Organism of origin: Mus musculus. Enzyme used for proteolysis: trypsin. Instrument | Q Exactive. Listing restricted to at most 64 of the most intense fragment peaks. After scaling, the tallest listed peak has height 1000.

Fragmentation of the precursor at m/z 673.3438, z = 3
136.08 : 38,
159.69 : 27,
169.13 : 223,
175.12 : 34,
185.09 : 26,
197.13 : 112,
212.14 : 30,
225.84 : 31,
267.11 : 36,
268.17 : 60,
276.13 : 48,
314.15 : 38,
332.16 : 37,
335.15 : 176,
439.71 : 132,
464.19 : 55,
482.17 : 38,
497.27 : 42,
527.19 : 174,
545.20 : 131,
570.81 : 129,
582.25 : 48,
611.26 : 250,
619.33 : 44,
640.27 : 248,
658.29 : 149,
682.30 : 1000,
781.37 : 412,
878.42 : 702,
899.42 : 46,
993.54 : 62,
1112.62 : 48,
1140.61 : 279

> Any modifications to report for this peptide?
Yes, list carbamidomethylation on C16.

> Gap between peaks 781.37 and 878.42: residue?
A gap of 97.05 fits proline (P), residue mass 97.05.

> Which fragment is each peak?
PV-CO internal 169.13
y_1 175.12
PV internal 197.13
HE internal 267.11
PVA internal 268.17
y_2 335.15
y_7(2+) 439.71
y_3 464.19
b_9(2+) 497.27
b_10(2+) 570.81
y_4 611.26
b_11(2+) 619.33
y_5 682.30
y_6 781.37
y_7 878.42
b_9 993.54
a_10 1112.62
b_10 1140.61

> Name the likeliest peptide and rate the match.
LKDVHETLGFPVAFEC(+57.02)R
Estimated confidence: firm, 99%

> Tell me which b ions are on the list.
b9, b10 and b11.